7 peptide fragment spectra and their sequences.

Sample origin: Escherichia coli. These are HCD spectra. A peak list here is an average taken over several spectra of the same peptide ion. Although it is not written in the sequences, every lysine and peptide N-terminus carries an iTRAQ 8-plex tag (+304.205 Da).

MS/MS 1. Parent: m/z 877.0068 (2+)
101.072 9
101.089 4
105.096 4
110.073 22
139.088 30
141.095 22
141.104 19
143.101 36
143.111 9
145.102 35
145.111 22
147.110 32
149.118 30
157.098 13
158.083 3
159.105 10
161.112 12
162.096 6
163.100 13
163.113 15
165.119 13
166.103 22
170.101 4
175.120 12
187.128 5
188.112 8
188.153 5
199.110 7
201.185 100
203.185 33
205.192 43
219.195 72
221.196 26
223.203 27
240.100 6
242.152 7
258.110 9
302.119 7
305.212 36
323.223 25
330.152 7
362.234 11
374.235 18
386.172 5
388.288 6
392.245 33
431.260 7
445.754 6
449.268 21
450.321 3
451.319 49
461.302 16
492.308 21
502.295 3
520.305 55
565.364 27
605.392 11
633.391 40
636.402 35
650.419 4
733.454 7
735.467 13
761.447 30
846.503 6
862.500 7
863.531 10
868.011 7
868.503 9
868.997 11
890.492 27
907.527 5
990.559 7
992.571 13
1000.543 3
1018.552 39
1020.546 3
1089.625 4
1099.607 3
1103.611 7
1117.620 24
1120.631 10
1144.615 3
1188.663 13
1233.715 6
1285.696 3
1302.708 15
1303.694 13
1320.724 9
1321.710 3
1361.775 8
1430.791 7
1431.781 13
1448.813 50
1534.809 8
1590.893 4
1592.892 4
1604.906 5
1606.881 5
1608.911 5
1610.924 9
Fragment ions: 451.32 y1+; 565.36 y2+; 636.40 y3+; 735.47 y4+; 863.53 y5+; 992.57 y6+; 1120.63 y7+; 1233.72 y8+; 1361.78 y10+; 392.25 b1+; 449.27 b2+; 520.31 b3+; 633.39 b4+; 761.45 b5+; 890.49 b6+; 1018.55 b7+; 1117.62 b8+; 1188.66 b9+; 1302.71 b10+; 846.50 y5-NH3+; 1103.61 y7-NH3+; 431.26 b2-H2O+; 502.30 b3-H2O+; 1000.54 b7-H2O+; 1099.61 b8-H2O+; 492.31 a3+; 605.39 a4+; 733.45 a5+; 862.50 a6+; 990.56 a7+; 1089.63 a8+; 868.01 precursor-H2O++; 868.50 precursor-NH3++; 242.15 GAL internal; 386.17 QEQ internal; 101.07 imm(Q); 305.21 intact tag; 869.00 precursor-NH3++ 13C; 1303.69 b10+ 13C
Ranking: {"SGALQEQVANK": "very strong, 99%"}

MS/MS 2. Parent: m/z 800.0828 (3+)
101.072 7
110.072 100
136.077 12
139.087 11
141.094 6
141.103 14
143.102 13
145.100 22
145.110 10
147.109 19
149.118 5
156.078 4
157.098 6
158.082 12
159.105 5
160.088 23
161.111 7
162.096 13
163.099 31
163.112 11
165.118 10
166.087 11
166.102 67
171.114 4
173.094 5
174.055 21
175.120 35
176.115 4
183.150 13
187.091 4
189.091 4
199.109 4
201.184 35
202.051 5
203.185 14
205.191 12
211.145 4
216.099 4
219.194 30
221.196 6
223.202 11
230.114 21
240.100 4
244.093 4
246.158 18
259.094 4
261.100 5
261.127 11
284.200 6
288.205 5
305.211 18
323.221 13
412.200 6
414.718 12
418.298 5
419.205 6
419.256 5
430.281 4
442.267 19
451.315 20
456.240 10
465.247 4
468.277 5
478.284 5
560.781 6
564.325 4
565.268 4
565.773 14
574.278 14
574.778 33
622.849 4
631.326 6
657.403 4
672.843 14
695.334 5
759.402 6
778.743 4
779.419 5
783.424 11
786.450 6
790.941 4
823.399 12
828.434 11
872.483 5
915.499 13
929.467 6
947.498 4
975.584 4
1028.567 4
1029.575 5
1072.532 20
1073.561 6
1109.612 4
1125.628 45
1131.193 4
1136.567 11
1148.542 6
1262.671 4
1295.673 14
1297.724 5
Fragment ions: 175.12 y1+; 288.21 y2+; 430.28 y4+; 657.40 y6+; 786.45 y7+; 915.50 y8+; 1028.57 y9+; 1125.63 y10+; 1262.67 y11+; 419.26 b1+; 695.33 b3+; 823.40 b4+; 1136.57 b7+; 622.85 y11-H2O++; 779.42 y14-H2O++; 759.40 b4-CH4SO+; 872.48 b5-CH4SO+; 778.74 precursor-CH4SO+++; 101.07 imm(Q); 110.07 imm(H); 305.21 intact tag; 1029.58 y9+ 13C
Ranking: {"NM[+15.9949]EQIAEHPLEENLAALR": "very strong, 99%"}

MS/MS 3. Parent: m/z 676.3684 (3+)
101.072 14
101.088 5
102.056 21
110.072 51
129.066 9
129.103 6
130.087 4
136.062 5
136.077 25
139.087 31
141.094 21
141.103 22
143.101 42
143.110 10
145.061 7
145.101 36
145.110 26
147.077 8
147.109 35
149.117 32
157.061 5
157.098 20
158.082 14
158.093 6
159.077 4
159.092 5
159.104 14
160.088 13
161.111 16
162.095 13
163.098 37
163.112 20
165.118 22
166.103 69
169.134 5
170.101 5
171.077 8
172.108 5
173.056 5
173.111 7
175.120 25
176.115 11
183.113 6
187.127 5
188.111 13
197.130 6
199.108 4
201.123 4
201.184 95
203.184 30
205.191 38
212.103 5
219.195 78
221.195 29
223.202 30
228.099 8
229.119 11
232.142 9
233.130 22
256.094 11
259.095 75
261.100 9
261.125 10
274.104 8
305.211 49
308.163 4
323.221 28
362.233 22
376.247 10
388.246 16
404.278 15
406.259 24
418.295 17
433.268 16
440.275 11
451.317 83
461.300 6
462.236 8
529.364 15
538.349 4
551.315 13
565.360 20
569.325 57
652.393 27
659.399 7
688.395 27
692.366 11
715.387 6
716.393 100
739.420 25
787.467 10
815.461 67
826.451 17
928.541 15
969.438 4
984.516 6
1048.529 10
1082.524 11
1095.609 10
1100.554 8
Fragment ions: 451.32 y1+; 565.36 y2+; 652.39 y3+; 739.42 y4+; 826.45 y5+; 984.52 y7+; 406.26 b1+; 569.33 b2+; 716.39 b3+; 815.46 b4+; 928.54 b5+; 1082.52 y8-NH3+; 551.32 b2-H2O+; 688.40 a3+; 787.47 a4+; 256.09 N[+0.9840]GT-H2O internal; 274.10 N[+0.9840]GT internal; 136.08 imm(Y); 305.21 intact tag
Ranking: {"TYFVLN[+0.9840]GTSSSNK": "very strong, 99%"}

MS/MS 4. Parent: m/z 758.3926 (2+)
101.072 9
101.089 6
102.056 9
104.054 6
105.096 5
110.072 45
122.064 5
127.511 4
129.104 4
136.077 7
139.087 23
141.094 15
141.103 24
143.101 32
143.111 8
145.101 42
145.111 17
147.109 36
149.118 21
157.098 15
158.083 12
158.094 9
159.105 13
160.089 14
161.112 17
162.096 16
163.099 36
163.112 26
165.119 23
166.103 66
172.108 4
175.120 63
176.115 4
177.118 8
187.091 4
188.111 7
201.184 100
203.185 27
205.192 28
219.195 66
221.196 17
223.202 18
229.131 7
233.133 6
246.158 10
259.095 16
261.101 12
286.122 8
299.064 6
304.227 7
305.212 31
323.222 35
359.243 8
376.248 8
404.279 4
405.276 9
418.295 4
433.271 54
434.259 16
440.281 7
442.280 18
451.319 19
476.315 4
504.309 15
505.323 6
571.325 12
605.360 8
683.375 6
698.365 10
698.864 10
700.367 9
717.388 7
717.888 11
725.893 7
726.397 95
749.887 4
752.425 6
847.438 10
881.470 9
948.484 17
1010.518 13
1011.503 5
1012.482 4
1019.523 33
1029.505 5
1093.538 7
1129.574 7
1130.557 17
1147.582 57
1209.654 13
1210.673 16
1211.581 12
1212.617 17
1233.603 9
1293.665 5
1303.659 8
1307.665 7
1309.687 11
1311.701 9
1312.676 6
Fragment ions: 175.12 y1+; 246.16 y2+; 359.24 y3+; 1012.48 y8+; 433.27 b1+; 504.31 b2+; 605.36 b3+; 752.43 b4+; 881.47 b5+; 1010.52 b6+; 158.09 y1-NH3+; 229.13 y2-NH3+; 442.28 y4-CH4SO+; 571.33 y5-CH4SO+; 700.37 y6-CH4SO+; 847.44 y7-CH4SO+; 948.48 y8-CH4SO+; 1019.52 y9-CH4SO+; 1093.54 b7-CH4SO+; 405.28 a1+; 476.32 a2+; 726.40 precursor-CH4SO++; 749.89 precursor-NH3++; 101.07 imm(Q); 102.06 imm(E); 104.05 imm(M); 305.21 intact tag
Ranking: {"QATFEEM[+15.9949]IAR": "strong, 90%"}

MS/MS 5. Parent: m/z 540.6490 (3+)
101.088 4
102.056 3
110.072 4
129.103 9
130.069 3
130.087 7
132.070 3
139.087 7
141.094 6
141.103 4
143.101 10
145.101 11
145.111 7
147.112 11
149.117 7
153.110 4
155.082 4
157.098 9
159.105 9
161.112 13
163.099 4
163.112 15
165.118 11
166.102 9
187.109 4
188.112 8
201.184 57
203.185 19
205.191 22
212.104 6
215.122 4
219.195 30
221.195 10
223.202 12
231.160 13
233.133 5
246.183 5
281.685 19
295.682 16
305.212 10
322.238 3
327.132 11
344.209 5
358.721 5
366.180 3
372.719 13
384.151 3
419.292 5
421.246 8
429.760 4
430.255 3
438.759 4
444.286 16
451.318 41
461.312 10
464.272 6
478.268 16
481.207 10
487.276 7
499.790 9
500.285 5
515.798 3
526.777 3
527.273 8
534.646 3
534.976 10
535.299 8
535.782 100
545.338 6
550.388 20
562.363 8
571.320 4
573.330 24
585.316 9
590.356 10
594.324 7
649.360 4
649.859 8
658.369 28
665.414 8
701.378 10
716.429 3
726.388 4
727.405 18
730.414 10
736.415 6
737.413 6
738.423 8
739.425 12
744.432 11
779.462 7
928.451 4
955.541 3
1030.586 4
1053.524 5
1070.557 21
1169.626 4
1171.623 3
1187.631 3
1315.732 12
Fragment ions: 451.32 y1+; 550.39 y2+; 665.41 y3+; 779.46 y4+; 438.76 y5++; 1030.59 y7+; 515.80 y7++; 461.31 b1+; 231.16 b1++; 590.36 b2+; 295.68 b2++; 344.21 b3++; 744.43 b4+; 372.72 b4++; 421.25 b5++; 478.27 b6++; 1070.56 b7+; 535.78 b7++; 1169.63 b8+; 585.32 b8++; 573.33 b2-NH3+; 727.41 b4-NH3+; 1053.52 b7-NH3+; 526.78 b7-H2O++; 527.27 b7-NH3++; 562.36 a2+; 716.43 a4+; 534.65 precursor-H2O+++; 534.98 precursor-NH3+++; 155.08 PG internal; 212.10 PN internal; 327.13 PND internal; 366.18 PGPN internal; 384.15 GPND internal; 481.21 PGPND internal; 102.06 imm(E); 305.21 intact tag
Ranking: {"REPGPNDVK": "very strong, 99%"}

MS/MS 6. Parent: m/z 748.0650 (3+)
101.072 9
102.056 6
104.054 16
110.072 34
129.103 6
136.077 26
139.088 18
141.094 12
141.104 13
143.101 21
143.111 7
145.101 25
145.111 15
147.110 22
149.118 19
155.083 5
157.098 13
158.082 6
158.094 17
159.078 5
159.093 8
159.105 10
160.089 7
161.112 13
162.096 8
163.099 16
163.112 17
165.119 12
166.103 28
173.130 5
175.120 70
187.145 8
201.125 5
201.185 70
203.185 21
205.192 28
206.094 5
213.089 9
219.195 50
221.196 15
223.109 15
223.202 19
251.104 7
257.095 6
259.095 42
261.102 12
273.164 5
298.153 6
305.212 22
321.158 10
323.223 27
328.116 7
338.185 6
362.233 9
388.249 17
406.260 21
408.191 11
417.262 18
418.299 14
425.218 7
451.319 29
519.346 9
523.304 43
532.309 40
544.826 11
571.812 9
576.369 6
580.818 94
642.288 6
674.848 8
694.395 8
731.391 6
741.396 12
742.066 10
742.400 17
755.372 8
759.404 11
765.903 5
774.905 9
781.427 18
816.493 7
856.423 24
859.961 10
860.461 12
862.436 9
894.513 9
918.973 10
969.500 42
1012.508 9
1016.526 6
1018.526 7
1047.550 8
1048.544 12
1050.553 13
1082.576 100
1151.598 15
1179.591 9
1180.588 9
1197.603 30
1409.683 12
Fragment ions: 175.12 y1+; 338.19 y2+; 425.22 y3+; 694.40 y6+; 781.43 y7+; 894.51 y8+; 1082.58 y10+; 1197.60 y11+; 1409.68 y13+; 862.44 y16++; 918.97 y17++; 406.26 b1+; 519.35 b2+; 576.37 b3+; 417.26 b5++; 523.30 b7++; 580.82 b8++; 674.85 b10++; 731.39 b11++; 774.91 b12++; 859.96 b14++; 158.09 y1-NH3+; 321.16 y2-NH3+; 408.19 y3-NH3+; 1179.59 y11-H2O+; 1180.59 y11-NH3+; 816.49 b5-NH3+; 571.81 b8-H2O++; 765.90 b12-H2O++; 742.07 precursor-H2O+++; 742.40 precursor-NH3+++; 328.12 PDN[+0.9840] internal; 104.05 imm(M); 136.08 imm(Y); 305.21 intact tag; 860.46 b14++ 13C
Ranking: {"TIGTRPDN[+0.9840]GMLSLGVSYR": "very strong, 99%"}

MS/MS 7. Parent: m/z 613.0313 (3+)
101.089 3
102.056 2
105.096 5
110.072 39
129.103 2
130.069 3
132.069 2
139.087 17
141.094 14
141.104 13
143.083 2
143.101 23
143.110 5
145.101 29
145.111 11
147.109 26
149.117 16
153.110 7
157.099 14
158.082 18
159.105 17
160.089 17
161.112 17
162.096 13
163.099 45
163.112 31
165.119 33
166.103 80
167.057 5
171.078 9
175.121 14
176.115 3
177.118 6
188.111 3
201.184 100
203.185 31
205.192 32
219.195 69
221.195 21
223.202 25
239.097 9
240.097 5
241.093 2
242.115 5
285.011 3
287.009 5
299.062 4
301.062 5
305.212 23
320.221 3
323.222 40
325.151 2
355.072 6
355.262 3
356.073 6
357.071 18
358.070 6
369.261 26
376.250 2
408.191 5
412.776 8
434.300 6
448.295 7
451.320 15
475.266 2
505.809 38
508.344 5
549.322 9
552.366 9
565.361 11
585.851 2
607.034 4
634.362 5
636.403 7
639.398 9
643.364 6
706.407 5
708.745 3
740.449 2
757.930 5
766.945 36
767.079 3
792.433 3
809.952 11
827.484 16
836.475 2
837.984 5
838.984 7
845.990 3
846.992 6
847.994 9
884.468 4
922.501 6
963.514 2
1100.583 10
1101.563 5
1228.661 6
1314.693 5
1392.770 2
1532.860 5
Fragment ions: 451.32 y1+; 552.37 y2+; 639.40 y3+; 740.45 y4+; 827.48 y5+; 1100.58 y8+; 369.26 b1++; 412.78 b2++; 448.30 b3++; 505.81 b4++; 549.32 b5++; 643.36 b7++; 634.36 b7-H2O++; 607.03 precursor-H2O+++; 305.21 intact tag
Ranking: {"KSADSTSTK": "strong, 90%"}